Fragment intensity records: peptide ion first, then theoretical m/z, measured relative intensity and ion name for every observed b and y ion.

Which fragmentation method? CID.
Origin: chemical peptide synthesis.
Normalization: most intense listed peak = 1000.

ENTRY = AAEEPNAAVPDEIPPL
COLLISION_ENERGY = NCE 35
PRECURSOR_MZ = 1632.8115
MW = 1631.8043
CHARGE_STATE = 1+
peak 1307.611 1000 b13
peak 780.414 249 y7
peak 853.405 244 b9
peak 1232.652 60 y12
peak 1194.527 47 b12
peak 879.482 36 y8
peak 1404.664 22 b14
peak 754.337 21 b8
peak 950.458 15 b10
peak 950.519 15 y9
peak 1065.485 14 b11
peak 683.299 9 b7
peak 683.361 9 y6
peak 1361.695 9 y13
peak 612.262 6 b6
peak 1490.737 5 y14
peak 1021.556 5 y10
peak 1501.717 5 b15
peak 568.334 1 y5
peak 498.219 1 b5
peak 1135.599 1 y11
peak 1561.774 1 y15
END

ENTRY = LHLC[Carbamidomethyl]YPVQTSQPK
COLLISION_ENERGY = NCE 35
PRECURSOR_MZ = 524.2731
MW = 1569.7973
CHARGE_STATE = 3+
peak 442.228 1000 b7 2+
peak 442.745 1000 y8 2+
peak 688.362 670 y6
peak 392.694 498 b6 2+
peak 506.258 444 b8 2+
peak 664.327 248 b11 2+
peak 687.328 245 b5
peak 560.304 241 y5
peak 344.685 194 y6 2+
peak 883.449 118 b7
peak 556.781 114 b9 2+
peak 459.256 86 y4
peak 884.484 77 y8
peak 244.166 58 y2
peak 787.431 29 y7
peak 251.150 20 b2
peak 364.234 18 b3
peak 600.298 16 b10 2+
peak 729.364 16 y12 2+
peak 280.656 15 y5 2+
peak 372.224 15 y3
peak 660.834 13 y11 2+
peak 784.381 12 b6
peak 604.292 10 y10 2+
peak 1011.508 7 b8
peak 394.219 6 y7 2+
peak 712.853 5 b12 2+
peak 524.265 5 b4
peak 524.277 5 y9 2+
peak 230.132 3 y4 2+
peak 1207.578 1 y10
peak 147.113 1 y1
END

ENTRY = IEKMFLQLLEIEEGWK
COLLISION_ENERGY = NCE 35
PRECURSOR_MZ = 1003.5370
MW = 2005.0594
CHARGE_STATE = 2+
peak 1116.594 1000 y9
peak 1116.649 1000 b9
peak 890.425 866 y7
peak 890.480 866 b7
peak 882.474 741 y14 2+
peak 1504.805 667 y12
peak 1357.736 652 y11
peak 1244.652 633 y10
peak 761.383 463 y6
peak 1635.845 437 y13
peak 1245.691 418 b10
peak 762.422 407 b6
peak 1358.775 367 b11
peak 648.299 286 y5
peak 502.258 198 y8 2+
peak 502.269 198 b4
peak 502.286 198 b8 2+
peak 1487.818 190 b12
peak 649.338 174 b5
peak 519.256 161 y4
peak 1616.860 134 b13
peak 744.413 125 b12 2+
peak 390.214 113 y3
peak 946.995 91 y15 2+
peak 930.484 89 b15 2+
peak 1859.961 75 b15
peak 1673.882 47 b14
peak 371.229 37 b3
peak 837.445 35 b14 2+
peak 1763.940 33 y14
peak 818.426 30 y13 2+
peak 808.934 17 b13 2+
peak 333.192 16 y2
peak 623.349 10 b10 2+
peak 752.906 10 y12 2+
peak 679.372 6 y11 2+
peak 1003.509 1 y8
peak 1003.565 1 b8
peak 1892.983 1 y15
END

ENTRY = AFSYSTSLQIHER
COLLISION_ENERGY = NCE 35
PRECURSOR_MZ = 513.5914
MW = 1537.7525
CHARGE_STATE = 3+
peak 660.831 1000 y11 2+
peak 617.315 124 y10 2+
peak 535.783 106 y9 2+
peak 219.113 92 b2
peak 492.267 49 y8 2+
peak 441.220 38 y3
peak 441.743 38 y7 2+
peak 618.306 25 b11 2+
peak 306.145 22 b3
peak 657.288 20 b6
peak 469.208 18 b4
peak 398.227 17 y6 2+
peak 175.119 13 y1
peak 682.363 9 y5
peak 682.828 9 b12 2+
peak 554.305 9 y4
peak 556.240 5 b5
peak 304.162 5 y2
peak 277.656 3 y4 2+
peak 795.447 3 y6
peak 221.114 2 y3 2+
peak 744.320 2 b7
peak 857.404 2 b8
peak 882.479 1 y7
peak 983.527 1 y8
peak 1235.605 1 b11
END

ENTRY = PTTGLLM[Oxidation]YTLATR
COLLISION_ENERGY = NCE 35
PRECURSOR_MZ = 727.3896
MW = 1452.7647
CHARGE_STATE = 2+
peak 984.518 1000 y8
peak 871.434 835 y7
peak 628.339 445 y11 2+
peak 1154.624 337 y10
peak 1255.672 322 y11
peak 561.336 317 y5
peak 583.345 255 b6
peak 460.288 235 y4
peak 347.204 229 y3
peak 470.261 193 b5
peak 1097.602 140 y9
peak 1107.575 111 b10
peak 276.167 101 y2
peak 893.444 98 b8
peak 1178.613 90 b11
peak 994.491 89 b9
peak 678.863 88 y12 2+
peak 357.177 71 b4
peak 492.763 54 y8 2+
peak 1356.719 52 y12
peak 300.155 44 b3
peak 1279.660 43 b12
peak 577.816 35 y10 2+
peak 549.305 34 y9 2+
peak 436.221 10 y7 2+
peak 730.380 7 b7
peak 724.399 2 y6
END

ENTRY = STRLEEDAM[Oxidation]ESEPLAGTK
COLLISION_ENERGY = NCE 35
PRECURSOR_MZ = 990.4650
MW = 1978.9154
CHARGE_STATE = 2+
peak 831.384 1000 b7
peak 1394.574 844 b12
peak 586.356 666 y6
peak 1149.546 583 y11
peak 1675.748 242 b15
peak 802.430 236 y8
peak 802.859 236 b14 2+
peak 1178.499 227 b10
peak 587.315 198 b5
peak 946.949 184 y17 2+
peak 716.357 170 b6
peak 1604.711 156 b14
peak 1264.573 144 y12
peak 1732.769 134 b16
peak 376.219 109 y4
peak 917.412 107 b17 2+
peak 902.421 107 b8
peak 715.398 84 y7
peak 818.375 80 y15 2+
peak 931.473 79 y9
peak 746.317 73 b13 2+
peak 1049.457 72 b9
peak 697.311 70 y13 2+
peak 697.791 70 b12 2+
peak 896.425 70 y16 2+
peak 1265.531 65 b11
peak 838.378 61 b15 2+
peak 1522.658 52 y14
peak 1833.817 51 b17
peak 1078.509 47 y10
peak 305.182 46 y3
peak 458.272 35 b4
peak 1635.742 33 y15
peak 489.303 32 y5
peak 345.188 30 b3
peak 761.833 20 y14 2+
peak 866.888 17 b16 2+
peak 466.240 12 y9 2+
peak 1491.627 10 b13
peak 525.232 10 b9 2+
peak 633.269 10 b11 2+
peak 575.276 9 y11 2+
END

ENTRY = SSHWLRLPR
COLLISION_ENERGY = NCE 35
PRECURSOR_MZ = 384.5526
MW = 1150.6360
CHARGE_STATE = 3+
peak 489.269 1000 b8 2+
peak 489.293 1000 y7 2+
peak 420.764 760 y6 2+
peak 175.071 200 b2
peak 175.119 200 y1
peak 327.724 144 y5 2+
peak 532.809 115 y8 2+
peak 312.130 71 b3
peak 272.172 61 y2
peak 498.210 54 b4
peak 271.182 54 y4 2+
peak 440.743 35 b7 2+
peak 306.150 30 b5 2+
peak 611.294 14 b5
peak 654.441 9 y5
peak 541.357 7 y4
peak 193.132 5 y3 2+
peak 384.201 2 b6 2+
peak 767.395 1 b6
peak 880.479 1 b7
peak 840.520 1 y6
END

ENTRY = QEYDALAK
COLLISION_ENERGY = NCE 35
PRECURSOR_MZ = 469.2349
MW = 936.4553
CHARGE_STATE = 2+
peak 680.361 1000 y6
peak 331.234 788 y3
peak 517.298 787 y5
peak 402.271 701 y4
peak 218.150 638 y2
peak 340.684 509 y6 2+
peak 147.113 125 y1
peak 258.108 108 b2
peak 809.404 46 y7
peak 405.206 34 y7 2+
peak 536.199 31 b4
peak 791.357 25 b7
peak 421.172 20 b3
peak 720.320 13 b6
peak 259.153 11 y5 2+
peak 607.236 4 b5
END

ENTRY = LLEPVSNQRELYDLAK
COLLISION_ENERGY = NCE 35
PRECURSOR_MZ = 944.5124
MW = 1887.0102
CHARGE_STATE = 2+
peak 766.907 1000 y13 2+
peak 779.399 446 b13 2+
peak 831.428 386 y14 2+
peak 1557.791 338 b13
peak 871.460 112 b15 2+
peak 331.234 112 y3
peak 722.408 109 y6
peak 1279.700 97 b11
peak 1007.552 96 y8
peak 1442.764 91 b12
peak 1532.807 76 y13
peak 1336.686 75 y11
peak 1166.616 75 b10
peak 1670.875 75 b14
peak 609.324 73 y5
peak 851.451 65 y7
peak 835.941 64 b14 2+
peak 446.261 55 y4
peak 1135.611 54 y9
peak 1741.912 53 b15
peak 1249.654 50 y10
peak 1037.574 48 b9
peak 881.473 44 b8
peak 718.381 40 y12 2+
peak 640.354 33 b11 2+
peak 552.339 28 b5
peak 568.309 23 y9 2+
peak 639.371 21 b6
peak 753.414 21 b7
peak 453.271 19 b4
peak 504.280 17 y8 2+
peak 356.218 14 b3
peak 1435.754 12 y12
peak 1661.849 7 y14
peak 625.330 4 y10 2+
END

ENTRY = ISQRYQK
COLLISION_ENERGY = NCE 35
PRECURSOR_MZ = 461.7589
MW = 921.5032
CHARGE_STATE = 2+
peak 405.217 1000 y6 2+
peak 776.405 544 b6
peak 438.235 289 y3
peak 809.426 289 y6
peak 722.394 265 y5
peak 361.701 242 y5 2+
peak 485.283 181 b4
peak 594.336 150 y4
peak 648.346 148 b5
peak 147.113 139 y1
peak 201.123 80 b2
peak 275.171 62 y2
peak 329.182 59 b3
peak 324.677 46 b5 2+
peak 243.145 18 b4 2+
END

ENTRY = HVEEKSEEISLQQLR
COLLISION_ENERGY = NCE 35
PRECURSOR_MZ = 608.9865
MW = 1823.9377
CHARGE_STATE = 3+
peak 744.436 1000 y6
peak 794.912 648 y13 2+
peak 544.320 503 y4
peak 844.447 488 y14 2+
peak 541.262 472 b9 2+
peak 657.404 333 y5
peak 857.520 309 y7
peak 584.778 207 b10 2+
peak 416.262 186 y3
peak 484.720 175 b8 2+
peak 641.320 153 b11 2+
peak 730.391 144 y12 2+
peak 237.135 141 b2
peak 623.315 132 b5
peak 495.220 130 b4
peak 986.563 123 y8
peak 420.198 99 b7 2+
peak 769.378 99 b13 2+
peak 705.349 92 b12 2+
peak 601.822 89 y10 2+
peak 558.306 73 y9 2+
peak 839.389 69 b7
peak 288.203 66 y2
peak 968.432 61 b8
peak 665.870 60 y11 2+
peak 825.920 57 b14 2+
peak 429.264 55 y7 2+
peak 710.347 48 b6
peak 312.161 35 b5 2+
peak 1081.516 33 b9
peak 1202.638 33 y10
peak 366.177 30 b3
peak 175.119 22 y1
peak 355.677 21 b6 2+
peak 329.206 19 y5 2+
peak 1168.548 15 b10
peak 272.664 13 y4 2+
peak 1115.605 13 y9
peak 248.114 4 b4 2+
peak 1281.632 3 b11
peak 1409.691 2 b12
END

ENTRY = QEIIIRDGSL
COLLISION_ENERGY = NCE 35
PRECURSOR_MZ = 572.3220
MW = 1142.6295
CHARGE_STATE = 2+
peak 547.283 1000 y5
peak 660.367 962 y6
peak 506.775 390 b9 2+
peak 773.452 368 y7
peak 886.536 238 y8
peak 371.193 144 b3
peak 484.277 129 b4
peak 258.108 125 b2
peak 387.229 70 y7 2+
peak 443.771 66 y8 2+
peak 391.182 63 y4
peak 753.462 54 b6
peak 597.361 50 b5
peak 219.134 33 y2
peak 1012.542 20 b9
peak 508.293 20 y9 2+
peak 276.155 14 y3
peak 925.510 13 b8
peak 868.489 13 b7
peak 463.259 12 b8 2+
peak 434.748 11 b7 2+
peak 1015.578 9 y9
peak 377.235 2 b6 2+
END